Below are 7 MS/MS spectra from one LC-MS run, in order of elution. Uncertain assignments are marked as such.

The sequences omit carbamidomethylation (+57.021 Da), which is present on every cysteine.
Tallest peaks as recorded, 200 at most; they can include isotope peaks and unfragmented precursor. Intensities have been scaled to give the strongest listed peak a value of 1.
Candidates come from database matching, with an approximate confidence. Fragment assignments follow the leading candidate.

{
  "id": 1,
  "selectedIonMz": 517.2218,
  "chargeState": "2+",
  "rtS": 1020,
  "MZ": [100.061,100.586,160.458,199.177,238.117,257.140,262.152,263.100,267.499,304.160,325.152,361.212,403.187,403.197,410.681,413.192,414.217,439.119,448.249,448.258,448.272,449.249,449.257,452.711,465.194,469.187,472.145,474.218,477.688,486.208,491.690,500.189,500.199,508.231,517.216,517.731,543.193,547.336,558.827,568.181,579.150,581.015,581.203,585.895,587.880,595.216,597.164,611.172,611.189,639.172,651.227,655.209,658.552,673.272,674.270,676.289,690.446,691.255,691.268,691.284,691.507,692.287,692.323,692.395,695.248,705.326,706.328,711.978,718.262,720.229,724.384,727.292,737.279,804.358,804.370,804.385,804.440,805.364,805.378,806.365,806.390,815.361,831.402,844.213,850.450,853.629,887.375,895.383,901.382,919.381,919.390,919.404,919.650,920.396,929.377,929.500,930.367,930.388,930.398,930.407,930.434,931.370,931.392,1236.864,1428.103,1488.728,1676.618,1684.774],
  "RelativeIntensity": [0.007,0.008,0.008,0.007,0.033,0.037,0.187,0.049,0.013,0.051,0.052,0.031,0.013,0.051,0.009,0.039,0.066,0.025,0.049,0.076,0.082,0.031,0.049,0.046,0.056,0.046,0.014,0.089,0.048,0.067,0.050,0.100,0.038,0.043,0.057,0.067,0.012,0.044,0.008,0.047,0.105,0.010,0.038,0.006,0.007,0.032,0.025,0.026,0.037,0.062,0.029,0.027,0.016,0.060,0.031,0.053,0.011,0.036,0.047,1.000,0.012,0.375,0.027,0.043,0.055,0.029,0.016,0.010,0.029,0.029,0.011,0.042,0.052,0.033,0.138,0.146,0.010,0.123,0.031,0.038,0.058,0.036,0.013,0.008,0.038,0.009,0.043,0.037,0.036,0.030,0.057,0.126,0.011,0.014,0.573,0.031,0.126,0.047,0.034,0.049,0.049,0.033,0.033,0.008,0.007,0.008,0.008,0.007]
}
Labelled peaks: y2+ +SR 262.152, y3+ +V 361.212, y4+ +S 448.249, y5+ +Y(+79.97) 691.284, y6+ +I 804.370, y7+ +D 919.390, y5-H2O+ 673.272, y7-H2O+ 901.382, b3-H2O+ 325.152, b4-H2O+ 568.181, b5-H2O+ 655.209, int(DIY(+79.97)) 472.145, y4+ 13C 449.249, y5-H2O+ 13C 674.270, y5+ 13C 692.287, y7+ 13C 920.396
Possible identities:
* NDIY(+79.97)SVSR	0.99
Monoisotopic mass: 1032.4277 Da
Share of listed intensity explained: 34%
Backbone bonds with an ion: 6 of 7
Taxon: Homo sapiens

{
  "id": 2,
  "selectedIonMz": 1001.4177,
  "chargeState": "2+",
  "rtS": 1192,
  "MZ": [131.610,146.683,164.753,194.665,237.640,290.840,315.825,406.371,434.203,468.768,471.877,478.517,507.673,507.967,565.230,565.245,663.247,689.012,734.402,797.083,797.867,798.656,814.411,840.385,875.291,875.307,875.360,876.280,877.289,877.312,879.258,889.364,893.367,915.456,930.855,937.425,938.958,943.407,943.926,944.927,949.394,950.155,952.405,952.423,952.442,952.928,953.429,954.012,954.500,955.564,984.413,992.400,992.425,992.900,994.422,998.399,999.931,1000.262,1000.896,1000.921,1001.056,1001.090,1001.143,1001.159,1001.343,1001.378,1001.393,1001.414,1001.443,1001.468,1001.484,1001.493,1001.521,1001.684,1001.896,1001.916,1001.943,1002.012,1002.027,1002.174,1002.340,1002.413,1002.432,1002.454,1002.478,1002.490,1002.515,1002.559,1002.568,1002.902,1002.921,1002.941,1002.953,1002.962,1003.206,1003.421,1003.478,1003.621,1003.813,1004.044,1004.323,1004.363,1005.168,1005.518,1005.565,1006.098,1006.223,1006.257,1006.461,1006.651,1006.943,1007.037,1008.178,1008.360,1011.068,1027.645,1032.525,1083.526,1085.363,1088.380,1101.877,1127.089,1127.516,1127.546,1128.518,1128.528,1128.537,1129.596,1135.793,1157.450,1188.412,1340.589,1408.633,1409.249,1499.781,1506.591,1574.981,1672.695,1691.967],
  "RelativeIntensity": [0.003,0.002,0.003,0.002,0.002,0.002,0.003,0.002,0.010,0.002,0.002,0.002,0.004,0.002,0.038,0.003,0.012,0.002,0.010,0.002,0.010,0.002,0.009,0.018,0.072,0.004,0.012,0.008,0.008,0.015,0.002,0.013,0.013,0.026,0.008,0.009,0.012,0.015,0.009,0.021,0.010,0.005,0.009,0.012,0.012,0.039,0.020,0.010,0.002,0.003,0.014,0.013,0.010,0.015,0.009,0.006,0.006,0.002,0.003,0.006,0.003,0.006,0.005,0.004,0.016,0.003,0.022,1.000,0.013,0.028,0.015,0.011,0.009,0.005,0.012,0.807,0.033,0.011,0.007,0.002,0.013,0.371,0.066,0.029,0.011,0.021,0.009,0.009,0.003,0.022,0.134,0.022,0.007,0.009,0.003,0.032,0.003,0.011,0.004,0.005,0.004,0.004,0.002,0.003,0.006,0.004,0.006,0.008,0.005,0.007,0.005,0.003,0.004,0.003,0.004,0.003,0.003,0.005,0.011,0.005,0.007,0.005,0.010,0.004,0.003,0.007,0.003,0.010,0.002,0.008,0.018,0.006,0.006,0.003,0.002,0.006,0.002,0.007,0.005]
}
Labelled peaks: y4+ 434.203, y8+ 814.411, y9+ +T 915.456, y11+ +PD 1127.546, y14+ +S(+79.97)PD 1506.591, y17++ +SPS 889.364, b8+ 875.291, b11+ +PDT 1188.412, y14-H3PO4+ 1408.633, y16-H2O+ 1672.695, y17-H3PO4++ 840.385, y18-NH3++ 949.394, b6-H3PO4+ 565.230, p-H3PO4++ 952.423, p-H2O++ 992.400, p++ 1001.414, p-H2O++ 13C 992.900
Possible identities:
* SHSPSS(+79.97)PDPDTPSPVGDSR	0.60
* SHSPS(+79.97)SPDPDTPSPVGDSR	0.15
* SHS(+79.97)PSSPDPDTPSPVGDSR	0.10
Same sequence; the site is what is uncertain.
Taxon: Homo sapiens

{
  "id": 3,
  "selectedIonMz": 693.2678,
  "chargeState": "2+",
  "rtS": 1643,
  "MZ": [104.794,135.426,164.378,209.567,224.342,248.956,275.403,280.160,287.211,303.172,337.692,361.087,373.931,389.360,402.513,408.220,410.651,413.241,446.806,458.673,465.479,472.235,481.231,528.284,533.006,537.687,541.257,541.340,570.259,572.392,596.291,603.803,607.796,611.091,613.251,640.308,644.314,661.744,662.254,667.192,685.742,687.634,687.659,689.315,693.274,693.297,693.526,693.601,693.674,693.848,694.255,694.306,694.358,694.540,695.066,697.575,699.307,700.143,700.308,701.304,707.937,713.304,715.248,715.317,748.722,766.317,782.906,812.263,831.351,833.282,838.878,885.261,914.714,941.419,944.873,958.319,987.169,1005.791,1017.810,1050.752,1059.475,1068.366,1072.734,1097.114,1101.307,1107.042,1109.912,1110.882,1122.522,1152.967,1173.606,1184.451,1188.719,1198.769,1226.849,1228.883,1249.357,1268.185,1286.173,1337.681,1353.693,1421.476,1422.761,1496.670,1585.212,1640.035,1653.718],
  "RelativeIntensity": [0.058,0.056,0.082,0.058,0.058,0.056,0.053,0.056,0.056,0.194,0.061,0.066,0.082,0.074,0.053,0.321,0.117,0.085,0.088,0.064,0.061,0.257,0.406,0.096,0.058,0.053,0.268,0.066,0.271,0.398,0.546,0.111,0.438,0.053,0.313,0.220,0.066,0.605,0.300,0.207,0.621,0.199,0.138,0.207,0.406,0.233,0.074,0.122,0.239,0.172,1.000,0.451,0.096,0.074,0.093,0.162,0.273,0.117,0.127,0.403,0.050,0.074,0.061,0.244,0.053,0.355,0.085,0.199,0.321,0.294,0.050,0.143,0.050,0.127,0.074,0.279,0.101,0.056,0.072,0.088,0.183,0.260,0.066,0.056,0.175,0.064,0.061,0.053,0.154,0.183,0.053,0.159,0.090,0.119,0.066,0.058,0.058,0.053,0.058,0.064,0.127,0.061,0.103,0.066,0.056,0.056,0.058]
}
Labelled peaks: y4+ 570.259, y5+ +E 699.307, y7+ +EI 941.419, y8+ +Y(+79.97) 1184.451, p++ 693.274, y5+ 13C 700.308
Possible identities:
* NSY(+79.97)EIEYMEK	0.85
* NS(+79.97)YEIEYMEK	0.05
Same sequence; the site is what is uncertain.
Monoisotopic mass: 1384.5258 Da
Share of listed intensity explained: 8%
Backbone bonds with an ion: 4 of 9
Taxon: Homo sapiens

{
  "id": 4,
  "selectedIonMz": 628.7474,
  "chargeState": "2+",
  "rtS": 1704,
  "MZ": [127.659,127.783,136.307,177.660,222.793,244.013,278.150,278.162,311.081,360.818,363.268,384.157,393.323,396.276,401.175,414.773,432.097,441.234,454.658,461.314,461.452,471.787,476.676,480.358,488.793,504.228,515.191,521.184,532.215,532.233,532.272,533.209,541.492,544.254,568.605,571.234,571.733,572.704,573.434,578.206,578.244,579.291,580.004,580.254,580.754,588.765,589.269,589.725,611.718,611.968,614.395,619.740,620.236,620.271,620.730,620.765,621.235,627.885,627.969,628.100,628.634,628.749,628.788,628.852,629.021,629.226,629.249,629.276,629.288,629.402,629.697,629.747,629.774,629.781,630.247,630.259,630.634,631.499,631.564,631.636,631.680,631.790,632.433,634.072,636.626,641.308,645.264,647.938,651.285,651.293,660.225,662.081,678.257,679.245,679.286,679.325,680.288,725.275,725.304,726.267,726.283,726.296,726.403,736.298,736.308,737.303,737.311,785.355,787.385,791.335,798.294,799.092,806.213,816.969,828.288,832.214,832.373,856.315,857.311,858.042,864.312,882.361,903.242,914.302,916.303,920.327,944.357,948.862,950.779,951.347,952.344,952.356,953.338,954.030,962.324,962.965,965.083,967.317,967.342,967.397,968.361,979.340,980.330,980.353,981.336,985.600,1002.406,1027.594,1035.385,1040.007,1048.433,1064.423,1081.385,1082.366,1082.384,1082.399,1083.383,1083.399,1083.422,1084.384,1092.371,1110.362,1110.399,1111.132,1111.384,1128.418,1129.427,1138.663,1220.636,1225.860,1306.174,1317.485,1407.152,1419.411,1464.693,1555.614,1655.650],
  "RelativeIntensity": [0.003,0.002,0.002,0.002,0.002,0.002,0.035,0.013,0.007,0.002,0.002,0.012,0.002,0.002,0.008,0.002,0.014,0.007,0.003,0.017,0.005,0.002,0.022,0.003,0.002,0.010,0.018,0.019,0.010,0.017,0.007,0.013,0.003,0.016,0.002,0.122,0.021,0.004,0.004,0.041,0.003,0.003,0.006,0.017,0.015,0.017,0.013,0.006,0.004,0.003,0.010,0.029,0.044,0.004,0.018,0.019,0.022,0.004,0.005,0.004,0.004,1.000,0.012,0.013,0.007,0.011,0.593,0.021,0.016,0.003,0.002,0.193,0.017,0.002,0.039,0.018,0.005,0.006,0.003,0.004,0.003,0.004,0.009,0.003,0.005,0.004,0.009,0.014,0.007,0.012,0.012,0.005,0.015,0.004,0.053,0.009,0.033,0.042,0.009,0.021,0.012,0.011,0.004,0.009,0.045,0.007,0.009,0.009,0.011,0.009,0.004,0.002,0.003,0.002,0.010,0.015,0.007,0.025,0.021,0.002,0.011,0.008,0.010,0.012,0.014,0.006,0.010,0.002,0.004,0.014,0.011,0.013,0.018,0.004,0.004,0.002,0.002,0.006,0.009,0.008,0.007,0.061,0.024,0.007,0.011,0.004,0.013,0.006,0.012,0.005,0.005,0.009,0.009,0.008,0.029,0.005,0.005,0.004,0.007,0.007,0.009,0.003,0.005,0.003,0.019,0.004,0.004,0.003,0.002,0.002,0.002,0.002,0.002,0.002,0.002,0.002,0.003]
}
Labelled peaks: y2+ +MK 278.150, y3+ +Y(+79.97) 521.184, y4+ +G 578.206, y5+ +F 725.275, y6+ +M 856.315, y8++ +RE 571.234, b3+ +DRE 401.175, b4+ +M 532.215, b5+ +F 679.286, b6+ +G 736.308, b7+ +Y(+79.97) 979.340, y7-H2O+ 967.342, b3-NH3+ 384.157, b4-NH3+ 515.191, b8-H2O+ 1092.371, a4+ 504.228, a5+ 651.293, a7+ 951.347, p-H2O++ 619.740, p-NH3++ 620.236, p++ 628.749, int(GY(+79.97)M) 432.097, y8++ 13C 571.733, b5+ 13C 680.288, y5+ 13C 726.283, b6+ 13C 737.311, a7+ 13C 952.344, a7+ 13C 952.356
Possible identities:
* DREMFGY(+79.97)MK	0.99
Monoisotopic mass: 1255.4767 Da
Share of listed intensity explained: 47%
Backbone bonds with an ion: 6 of 8

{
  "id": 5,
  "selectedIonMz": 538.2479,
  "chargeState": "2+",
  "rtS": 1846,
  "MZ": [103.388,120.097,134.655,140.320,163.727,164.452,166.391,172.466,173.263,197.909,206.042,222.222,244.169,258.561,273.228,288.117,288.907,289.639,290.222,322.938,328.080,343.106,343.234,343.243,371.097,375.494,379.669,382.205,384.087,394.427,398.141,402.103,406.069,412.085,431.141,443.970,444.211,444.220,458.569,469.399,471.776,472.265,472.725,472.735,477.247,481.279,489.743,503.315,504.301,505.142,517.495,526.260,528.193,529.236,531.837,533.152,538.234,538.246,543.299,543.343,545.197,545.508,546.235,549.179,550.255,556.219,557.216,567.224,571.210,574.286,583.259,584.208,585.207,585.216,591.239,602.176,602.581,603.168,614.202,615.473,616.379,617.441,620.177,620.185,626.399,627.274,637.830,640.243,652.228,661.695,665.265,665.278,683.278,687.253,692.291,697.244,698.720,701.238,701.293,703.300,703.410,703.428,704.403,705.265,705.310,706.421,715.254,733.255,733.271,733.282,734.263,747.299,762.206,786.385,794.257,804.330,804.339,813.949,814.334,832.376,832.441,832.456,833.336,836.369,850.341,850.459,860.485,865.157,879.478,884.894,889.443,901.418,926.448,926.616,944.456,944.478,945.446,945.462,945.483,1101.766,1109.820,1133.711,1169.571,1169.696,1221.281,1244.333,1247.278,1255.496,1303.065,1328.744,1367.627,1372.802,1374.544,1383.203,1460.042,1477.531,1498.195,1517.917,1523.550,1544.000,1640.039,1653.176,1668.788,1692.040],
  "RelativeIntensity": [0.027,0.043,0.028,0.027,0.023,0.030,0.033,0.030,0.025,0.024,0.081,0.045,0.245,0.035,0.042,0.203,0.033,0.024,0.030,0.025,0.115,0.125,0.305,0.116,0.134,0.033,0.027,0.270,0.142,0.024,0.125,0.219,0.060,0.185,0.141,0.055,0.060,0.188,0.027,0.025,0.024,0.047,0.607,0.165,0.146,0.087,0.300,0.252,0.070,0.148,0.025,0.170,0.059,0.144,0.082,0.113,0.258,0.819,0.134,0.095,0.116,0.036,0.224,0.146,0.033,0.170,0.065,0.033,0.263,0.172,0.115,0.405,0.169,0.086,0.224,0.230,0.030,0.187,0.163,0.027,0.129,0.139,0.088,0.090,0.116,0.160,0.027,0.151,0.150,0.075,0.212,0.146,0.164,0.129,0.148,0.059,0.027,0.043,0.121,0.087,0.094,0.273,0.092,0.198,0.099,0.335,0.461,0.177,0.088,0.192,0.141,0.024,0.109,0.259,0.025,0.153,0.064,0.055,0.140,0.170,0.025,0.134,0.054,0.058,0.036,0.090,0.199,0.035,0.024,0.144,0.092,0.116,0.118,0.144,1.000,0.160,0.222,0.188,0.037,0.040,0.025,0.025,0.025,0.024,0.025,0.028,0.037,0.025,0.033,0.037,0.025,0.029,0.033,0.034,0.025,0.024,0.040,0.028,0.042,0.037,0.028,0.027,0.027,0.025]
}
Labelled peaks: y2+ +PK 244.169, y3+ +V 343.234, y5+ +SL 543.343, y6+ +Y(+79.97) 786.385, y7++ +T 444.220, y8+ +G 944.456, y8++ 472.725, b4+ 533.152, b5+ +S 620.177, b6+ +L 733.255, y8-H2O+ 926.448, b5-H2O+ 602.176, b6-H2O+ 715.254, b7-H2O+ 814.334, a6+ 705.265, p-H2O++ 529.236, p++ 538.246, b6+ 13C 734.263, y8+ 13C 945.462
Possible identities:
* MGTY(+79.97)SLVPK	0.99
Monoisotopic mass: 1074.4821 Da
Share of listed intensity explained: 29%
Backbone bonds with an ion: 7 of 8
Taxon: Homo sapiens

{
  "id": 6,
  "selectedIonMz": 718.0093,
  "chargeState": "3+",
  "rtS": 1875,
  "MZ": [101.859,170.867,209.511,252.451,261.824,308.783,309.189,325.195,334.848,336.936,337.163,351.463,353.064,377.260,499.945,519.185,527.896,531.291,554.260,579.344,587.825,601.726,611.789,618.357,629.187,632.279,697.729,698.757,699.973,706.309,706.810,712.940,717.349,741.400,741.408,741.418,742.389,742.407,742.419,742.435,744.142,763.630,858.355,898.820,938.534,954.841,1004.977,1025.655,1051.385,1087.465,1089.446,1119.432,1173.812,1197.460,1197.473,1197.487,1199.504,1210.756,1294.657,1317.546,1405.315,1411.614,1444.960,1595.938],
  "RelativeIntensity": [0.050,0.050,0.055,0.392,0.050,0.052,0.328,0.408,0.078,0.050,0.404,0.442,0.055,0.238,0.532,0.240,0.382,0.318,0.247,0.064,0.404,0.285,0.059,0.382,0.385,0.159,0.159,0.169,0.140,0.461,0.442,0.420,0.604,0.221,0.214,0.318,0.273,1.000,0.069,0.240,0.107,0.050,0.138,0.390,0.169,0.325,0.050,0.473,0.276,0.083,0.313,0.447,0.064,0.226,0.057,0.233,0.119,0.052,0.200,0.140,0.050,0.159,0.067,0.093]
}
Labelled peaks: y3+ +Y(+79.97)EK 519.185, y4+ +L 632.279, y6+ +PE 858.355, y11+ 1411.614, y11++ 706.309, b3+ +HAQ 337.163, b7+ 741.408, b12+ 1294.657, y9-H2O+ 1197.487, y11++ 13C 706.810
Possible identities:
* HAQPPPIPVQNDPELY(+79.97)EK	0.90
Monoisotopic mass: 2151.0038 Da
Share of listed intensity explained: 18%
Backbone bonds with an ion: 5 of 17
Taxon: Homo sapiens

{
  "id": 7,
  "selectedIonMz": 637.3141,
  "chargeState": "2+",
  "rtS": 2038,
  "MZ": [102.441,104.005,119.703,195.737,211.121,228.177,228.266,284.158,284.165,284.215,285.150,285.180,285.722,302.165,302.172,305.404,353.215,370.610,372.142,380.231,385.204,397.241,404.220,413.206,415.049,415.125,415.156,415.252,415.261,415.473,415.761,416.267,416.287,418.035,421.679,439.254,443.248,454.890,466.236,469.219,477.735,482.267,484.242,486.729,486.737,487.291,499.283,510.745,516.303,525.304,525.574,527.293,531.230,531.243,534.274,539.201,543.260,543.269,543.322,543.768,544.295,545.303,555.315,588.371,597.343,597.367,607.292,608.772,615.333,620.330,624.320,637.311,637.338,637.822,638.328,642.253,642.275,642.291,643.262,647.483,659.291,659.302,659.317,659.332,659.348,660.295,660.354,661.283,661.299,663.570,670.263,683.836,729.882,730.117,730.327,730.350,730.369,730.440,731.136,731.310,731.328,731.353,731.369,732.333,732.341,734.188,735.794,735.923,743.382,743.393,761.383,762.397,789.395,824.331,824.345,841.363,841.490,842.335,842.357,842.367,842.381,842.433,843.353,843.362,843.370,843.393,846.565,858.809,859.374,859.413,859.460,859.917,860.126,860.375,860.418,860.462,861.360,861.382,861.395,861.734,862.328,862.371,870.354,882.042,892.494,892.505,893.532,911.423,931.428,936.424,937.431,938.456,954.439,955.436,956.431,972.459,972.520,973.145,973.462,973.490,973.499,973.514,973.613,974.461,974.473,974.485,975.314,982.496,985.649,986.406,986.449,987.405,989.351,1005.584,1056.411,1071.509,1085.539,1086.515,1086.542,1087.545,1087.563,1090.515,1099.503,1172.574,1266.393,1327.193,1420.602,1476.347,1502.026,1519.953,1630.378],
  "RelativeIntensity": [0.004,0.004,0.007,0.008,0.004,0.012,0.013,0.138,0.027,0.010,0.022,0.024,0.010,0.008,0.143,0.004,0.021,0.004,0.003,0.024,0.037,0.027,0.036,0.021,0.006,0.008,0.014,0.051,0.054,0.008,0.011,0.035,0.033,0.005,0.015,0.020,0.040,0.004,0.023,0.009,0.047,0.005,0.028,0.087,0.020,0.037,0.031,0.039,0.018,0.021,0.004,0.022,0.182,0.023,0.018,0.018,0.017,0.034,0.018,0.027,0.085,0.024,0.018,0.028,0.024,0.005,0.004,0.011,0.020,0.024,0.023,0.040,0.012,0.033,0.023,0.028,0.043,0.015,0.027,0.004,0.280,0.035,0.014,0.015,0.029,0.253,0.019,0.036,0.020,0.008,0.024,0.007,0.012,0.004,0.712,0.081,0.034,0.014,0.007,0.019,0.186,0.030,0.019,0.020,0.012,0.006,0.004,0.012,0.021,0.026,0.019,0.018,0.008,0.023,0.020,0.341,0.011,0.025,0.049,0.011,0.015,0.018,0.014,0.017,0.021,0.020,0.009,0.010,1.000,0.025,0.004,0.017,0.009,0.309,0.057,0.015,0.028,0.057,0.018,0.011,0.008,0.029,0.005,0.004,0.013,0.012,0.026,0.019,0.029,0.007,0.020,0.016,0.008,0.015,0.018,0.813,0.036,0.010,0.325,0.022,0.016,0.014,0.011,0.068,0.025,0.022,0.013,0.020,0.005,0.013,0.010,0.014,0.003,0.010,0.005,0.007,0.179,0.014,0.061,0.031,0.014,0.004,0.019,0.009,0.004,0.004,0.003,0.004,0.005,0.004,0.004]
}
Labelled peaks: y3+ +Y(+79.97)LR 531.230, y4+ +Q 659.291, y5+ +A 730.327, y6+ +E 859.374, y7+ +I 972.459, y7++ 486.729, y8+ +I 1085.539, y8++ 543.269, y9+ +S 1172.574, b3+ +TSI 302.172, b4+ +I 415.252, b5+ +E 544.295, b6+ +A 615.333, b7+ +Q 743.393, b8+ +Y(+79.97) 986.406, b9+ +L 1099.503, y4-NH3+ 642.253, y6-H2O+ 841.363, y6-NH3+ 842.335, y6-NH3++ 421.679, y7-H2O+ 954.439, y7-NH3+ 955.436, y8-H2O++ 534.274, b3-H2O+ 284.158, b4-H2O+ 397.241, a5+ 516.303, a9+ 1071.509, p++ 637.311, int(SIIE) 443.248, y8++ 13C 543.768, b5+ 13C 545.303, y7-NH3+ 13C 956.431, y7+ 13C 973.462, b8+ 13C 987.405, y8+ 13C 1086.542, y8+ 13C2 1087.545
Possible identities:
* TSIIEAQY(+79.97)LR	0.99
Monoisotopic mass: 1272.6115 Da
Share of listed intensity explained: 58%
Backbone bonds with an ion: 9 of 9
Taxon: Homo sapiens

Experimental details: Sample: Homo sapiens. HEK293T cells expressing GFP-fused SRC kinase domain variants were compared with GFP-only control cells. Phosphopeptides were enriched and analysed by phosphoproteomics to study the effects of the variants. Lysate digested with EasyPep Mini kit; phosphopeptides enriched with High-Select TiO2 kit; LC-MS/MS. Recorded for this sample: strain: HEK293T; material: cell lysate; extract: TiO2 phosphopeptide enrichment. Cleavage enzyme: trypsin.